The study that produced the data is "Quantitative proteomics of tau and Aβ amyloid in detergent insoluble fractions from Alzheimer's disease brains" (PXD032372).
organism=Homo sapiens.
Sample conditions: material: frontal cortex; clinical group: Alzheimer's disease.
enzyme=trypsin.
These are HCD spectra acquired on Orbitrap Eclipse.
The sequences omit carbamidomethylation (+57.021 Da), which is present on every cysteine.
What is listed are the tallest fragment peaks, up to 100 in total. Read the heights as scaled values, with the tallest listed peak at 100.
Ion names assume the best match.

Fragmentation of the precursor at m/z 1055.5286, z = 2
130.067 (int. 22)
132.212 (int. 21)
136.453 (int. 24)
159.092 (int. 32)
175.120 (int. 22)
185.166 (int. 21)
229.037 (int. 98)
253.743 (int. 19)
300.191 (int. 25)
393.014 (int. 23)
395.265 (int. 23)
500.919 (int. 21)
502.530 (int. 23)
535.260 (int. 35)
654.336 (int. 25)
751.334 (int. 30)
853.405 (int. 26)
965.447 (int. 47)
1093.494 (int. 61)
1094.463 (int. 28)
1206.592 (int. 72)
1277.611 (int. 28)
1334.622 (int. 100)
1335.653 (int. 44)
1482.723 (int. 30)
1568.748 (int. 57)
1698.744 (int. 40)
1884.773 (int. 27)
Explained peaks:
m/z 175.12: y1 +R
m/z 535.26: y4 +SSW
m/z 751.33: y6 +SE
m/z 965.45: y8 +DV
m/z 1093.49: y9 +Q
m/z 1206.59: y10 +L
m/z 1277.61: y11 +A
m/z 1334.62: y12 +G
m/z 1568.75: y14 +SF
m/z 300.19: b3 +VLS
m/z 395.27: b4-H2O
m/z 185.17: a2
m/z 159.09: immonium W
Candidate sequences:
#1 VLSIESFGALQDVSESSWR - 0.99
Modified residues: none
Theoretical neutral mass: 2109.0378 Da
Bond coverage: 10 of 18
Protein: Kinase non-catalytic C-lobe domain-containing protein 1 (KNDC1, Q76NI1)
Species: Homo sapiens